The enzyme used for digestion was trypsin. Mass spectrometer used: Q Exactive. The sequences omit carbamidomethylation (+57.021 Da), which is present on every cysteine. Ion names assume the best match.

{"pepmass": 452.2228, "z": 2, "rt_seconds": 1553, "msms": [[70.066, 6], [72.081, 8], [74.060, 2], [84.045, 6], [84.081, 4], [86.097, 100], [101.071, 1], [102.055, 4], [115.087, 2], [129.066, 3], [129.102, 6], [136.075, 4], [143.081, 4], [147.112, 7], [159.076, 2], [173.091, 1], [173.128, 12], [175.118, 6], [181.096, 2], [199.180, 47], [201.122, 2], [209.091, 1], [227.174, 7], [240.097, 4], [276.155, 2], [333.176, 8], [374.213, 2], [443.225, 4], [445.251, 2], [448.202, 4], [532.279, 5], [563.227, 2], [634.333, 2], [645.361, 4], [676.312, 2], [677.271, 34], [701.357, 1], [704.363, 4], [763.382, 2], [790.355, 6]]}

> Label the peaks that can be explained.
147.112 y1, 276.155 y2, 333.176 y3, 448.202 y4, 563.227 y5, 677.271 y6, 790.355 y7, 227.174 b2, 129.102 y1-H2O, 199.180 a2, 84.045 Imm-E-H2O, 84.081 Imm-K-NH3, 86.097 Imm-L/I, 102.055 Imm-E

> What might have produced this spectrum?
1. LINDDGEK: 99%